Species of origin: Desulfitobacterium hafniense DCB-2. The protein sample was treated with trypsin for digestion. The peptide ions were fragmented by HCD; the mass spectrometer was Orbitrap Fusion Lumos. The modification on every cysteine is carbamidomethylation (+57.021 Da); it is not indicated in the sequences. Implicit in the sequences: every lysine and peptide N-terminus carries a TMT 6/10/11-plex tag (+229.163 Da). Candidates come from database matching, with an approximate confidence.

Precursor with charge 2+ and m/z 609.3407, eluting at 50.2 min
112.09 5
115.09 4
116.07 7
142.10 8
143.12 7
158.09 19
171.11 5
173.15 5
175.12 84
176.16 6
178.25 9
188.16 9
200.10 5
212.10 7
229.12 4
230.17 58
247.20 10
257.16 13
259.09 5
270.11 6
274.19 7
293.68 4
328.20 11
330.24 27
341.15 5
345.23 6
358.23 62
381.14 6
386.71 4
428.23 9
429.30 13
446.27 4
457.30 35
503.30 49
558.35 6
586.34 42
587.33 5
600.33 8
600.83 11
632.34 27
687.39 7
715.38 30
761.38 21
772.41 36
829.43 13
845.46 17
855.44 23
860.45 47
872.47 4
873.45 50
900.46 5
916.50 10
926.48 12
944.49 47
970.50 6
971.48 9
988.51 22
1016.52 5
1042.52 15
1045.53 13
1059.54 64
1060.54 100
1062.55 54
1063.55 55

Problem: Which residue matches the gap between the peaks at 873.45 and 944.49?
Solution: The residue mass of alanine (A) is 71.04, which matches the gap of 71.04.

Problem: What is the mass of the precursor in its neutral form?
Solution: 1216.667 Da, where the mass equals 2 times (m/z − 1.00728).

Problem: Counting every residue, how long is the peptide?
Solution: It has 9 residues.

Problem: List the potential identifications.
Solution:
1. QVEEGTAVR 99%

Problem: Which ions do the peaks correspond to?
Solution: 175.12: y1, 358.23: b1, 230.17: whole tag, 873.45: b6, 503.30: y5, 860.45: y8, 944.49: b7, 586.34: b3, 772.41: b5, 457.30: b2, 715.38: b4, 330.24: a1, 632.34: y6, 855.44: b6-H2O, 761.38: y7, 158.09: y1-NH3, 845.46: a6, 257.16: y2-NH3, 429.30: a2, 926.48: b7-H2O, 600.83: parent-NH3++, 328.20: y3-NH3, 916.50: a7, 600.33: parent-H2O++, 687.39: a4, 143.12: int. AV-CO, 274.19: y2, 558.35: a3, 345.23: y3, 171.11: int. AV, 112.09: imm. R-NH3, 259.09: int. EE, 229.12: int. VE, 446.27: y4

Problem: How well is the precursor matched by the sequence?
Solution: The error is +4.4 ppm relative to the theoretical m/z of 609.3380.